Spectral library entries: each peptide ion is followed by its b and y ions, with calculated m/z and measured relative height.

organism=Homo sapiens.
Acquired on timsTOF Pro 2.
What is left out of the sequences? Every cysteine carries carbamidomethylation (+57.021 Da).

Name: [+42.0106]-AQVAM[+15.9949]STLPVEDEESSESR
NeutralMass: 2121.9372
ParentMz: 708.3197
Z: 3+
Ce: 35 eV
# m/z, Height, Ion
1263.534, 37, y11
1166.481, 32, y10
1067.412, 37, y9
957.471, 22, b9
938.370, 21, y8
860.418, 56, b8
856.370, 52, y15^2
823.343, 29, y7
694.300, 46, y6
646.286, 38, b6
632.270, 20, y11^2
565.258, 50, y5
559.254, 42, b5
478.226, 21, y4
412.219, 39, b4
341.182, 54, b3
262.151, 64, y2
242.114, 100, b2

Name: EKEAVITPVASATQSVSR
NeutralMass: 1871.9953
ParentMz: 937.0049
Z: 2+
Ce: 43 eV
# m/z, Height, Ion
1415.785, 35, y14
1316.717, 51, y13
1203.633, 6, y12
1125.615, 36, b11
1102.585, 26, y11
771.425, 75, b7
670.377, 66, b6
557.293, 100, b5
458.225, 51, b4
387.187, 59, b3

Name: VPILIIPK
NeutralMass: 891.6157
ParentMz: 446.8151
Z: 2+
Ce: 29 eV
# m/z, Height, Ion
793.555, 39, y7
696.502, 100, y6
583.418, 59, y5
536.381, 90, b5
470.334, 65, y4
423.297, 97, b4
357.250, 59, y3
310.213, 48, b3
244.166, 88, y2

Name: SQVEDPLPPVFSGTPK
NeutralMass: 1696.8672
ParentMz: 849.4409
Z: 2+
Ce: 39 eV
# m/z, Height, Ion
1383.715, 25, y13
1353.668, 5, b13
1254.673, 19, y12
1139.646, 23, y11
929.509, 54, y9
769.373, 29, b7
559.236, 33, b5
489.267, 28, y5
444.209, 27, b4
315.166, 100, b3
216.098, 28, b2

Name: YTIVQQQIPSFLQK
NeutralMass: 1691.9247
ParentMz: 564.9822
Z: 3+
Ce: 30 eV
# m/z, Height, Ion
960.551, 78, y8
861.446, 47, b7
832.493, 83, y7
733.388, 60, b6
719.409, 63, y6
605.329, 44, b5
535.324, 67, y4
477.271, 69, b4
378.202, 67, b3
265.118, 100, b2

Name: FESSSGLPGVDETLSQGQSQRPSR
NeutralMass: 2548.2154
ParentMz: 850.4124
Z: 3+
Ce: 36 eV
# m/z, Height, Ion
1201.581, 41, y23^2
1137.059, 71, y22^2
1093.543, 5, y21^2
1050.027, 52, y20^2
978.001, 56, y18^2
921.459, 100, y17^2
872.932, 16, y16^2
844.422, 88, y15^2
708.320, 61, b7
538.214, 53, b5
451.182, 18, b4
364.150, 71, b3
277.118, 28, b2

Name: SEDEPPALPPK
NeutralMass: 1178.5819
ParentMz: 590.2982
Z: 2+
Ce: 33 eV
# m/z, Height, Ion
1092.557, 37, y10
963.515, 34, y9
936.431, 30, b9
848.488, 75, y8
839.378, 61, b8
719.445, 100, y7
622.392, 41, y6
461.151, 48, b4
341.218, 69, y3
332.109, 57, b3
217.082, 69, b2

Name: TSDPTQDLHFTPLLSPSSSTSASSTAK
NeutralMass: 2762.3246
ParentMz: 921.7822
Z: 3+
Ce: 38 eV
# m/z, Height, Ion
1520.780, 21, y16
1453.696, 42, b13
1310.643, 13, y14
1243.559, 19, b11
1230.616, 30, y24^2
1197.559, 32, y13
1110.527, 21, y12
1013.475, 42, y11
926.443, 33, y10
919.452, 7, b17^2
839.411, 37, y9
827.410, 47, b15^2
783.894, 44, b14^2
760.894, 100, y16^2
752.378, 35, y8
727.352, 45, b13^2
655.825, 50, y14^2
651.331, 47, y7
630.273, 20, b6
622.283, 72, b11^2
599.283, 47, y13^2
564.299, 38, y6
555.767, 68, y12^2
493.262, 47, y5
304.114, 49, b3

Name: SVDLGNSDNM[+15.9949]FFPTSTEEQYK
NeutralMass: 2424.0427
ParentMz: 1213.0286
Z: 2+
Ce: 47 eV
# m/z, Height, Ion
1376.637, 93, y11
1229.568, 97, y10
1082.500, 100, y9
884.400, 92, y7
567.277, 100, y4
310.176, 35, y2
302.135, 50, b3

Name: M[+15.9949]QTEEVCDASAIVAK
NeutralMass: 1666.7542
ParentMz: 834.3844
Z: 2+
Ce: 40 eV
# m/z, Height, Ion
1392.667, 21, y13
1167.429, 12, b10
1162.577, 37, y11
1033.535, 39, y10
1009.360, 34, b8
934.466, 35, y9
774.436, 21, y8
734.303, 52, b6
659.409, 52, y7
635.234, 28, b5
588.372, 49, y6
506.192, 80, b4
501.340, 33, y5
430.302, 19, y4
377.149, 58, b3
317.218, 100, y3
276.101, 62, b2
218.150, 82, y2

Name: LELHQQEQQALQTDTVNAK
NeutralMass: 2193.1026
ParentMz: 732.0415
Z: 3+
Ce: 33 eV
# m/z, Height, Ion
1205.591, 84, b10
1024.506, 94, b18^2
989.526, 68, y9
878.437, 46, b7
876.442, 34, y8
749.394, 62, b6
748.384, 29, y7
723.365, 72, y13^2
659.841, 70, b11^2
621.336, 74, b5
603.299, 100, b10^2
567.781, 85, b9^2
532.309, 47, y5
493.277, 64, b4
438.725, 96, y8^2
332.193, 77, y3

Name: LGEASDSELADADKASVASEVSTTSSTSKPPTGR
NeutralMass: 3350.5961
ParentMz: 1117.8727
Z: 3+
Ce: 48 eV
# m/z, Height, Ion
1534.771, 26, y15
1413.162, 33, b29^2
1306.660, 32, y13
1255.075, 53, b26^2
1219.628, 32, y12
1190.085, 49, y24^2
1159.511, 30, b12
1132.572, 45, y23^2
1118.580, 53, y11
1017.532, 29, y10
930.500, 40, y9
830.389, 100, b17^2
811.405, 59, y16^2
789.326, 49, b8
737.339, 81, b15^2
655.389, 26, y6
527.294, 58, y5
371.193, 75, b4

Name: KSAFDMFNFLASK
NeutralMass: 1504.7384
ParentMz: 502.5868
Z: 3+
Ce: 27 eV
# m/z, Height, Ion
941.419, 35, b8
827.376, 4, b7
826.446, 47, y7
680.324, 51, b12^2
680.307, 48, b6
679.377, 45, y6
565.334, 81, y5
549.267, 100, b5
418.266, 84, y4
305.182, 68, y3